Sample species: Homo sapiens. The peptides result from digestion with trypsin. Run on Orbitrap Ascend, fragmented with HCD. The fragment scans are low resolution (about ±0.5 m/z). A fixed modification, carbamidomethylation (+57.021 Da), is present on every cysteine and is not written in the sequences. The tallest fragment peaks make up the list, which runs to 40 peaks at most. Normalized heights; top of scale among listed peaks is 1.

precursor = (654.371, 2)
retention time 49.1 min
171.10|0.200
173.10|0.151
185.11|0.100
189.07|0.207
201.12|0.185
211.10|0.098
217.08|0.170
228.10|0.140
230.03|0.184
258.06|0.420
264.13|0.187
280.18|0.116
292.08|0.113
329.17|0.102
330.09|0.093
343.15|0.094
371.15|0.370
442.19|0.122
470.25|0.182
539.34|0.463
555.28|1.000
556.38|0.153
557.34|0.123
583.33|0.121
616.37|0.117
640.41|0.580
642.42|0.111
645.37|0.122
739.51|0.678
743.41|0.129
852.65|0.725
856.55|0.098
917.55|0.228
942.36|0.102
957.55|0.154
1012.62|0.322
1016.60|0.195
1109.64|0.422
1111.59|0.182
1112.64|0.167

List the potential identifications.
VVPCLVTPVTGR(+10.01)
Reliability: 99%
Competing matches: none

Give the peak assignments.
y10^2 555.28; y8 852.65; y7 739.51; y6 640.41; y5 539.34; y10 1109.64; y9 1012.62; a2 171.10; y4 442.19; precursor-H2O^2 645.37; y1 185.11; y3 343.15

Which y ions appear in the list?
y1, y3, y4, y5, y6, y7, y8, y9 and y10.

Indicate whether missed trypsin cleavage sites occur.
No site was missed.

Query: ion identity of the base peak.
Peak m/z 555.28 -> y10^2: the last 10 residues (PCLVTPVTGR), charge 2+.

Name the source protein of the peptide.
Filamin-B (FLNB, O75369), residues 988 to 999.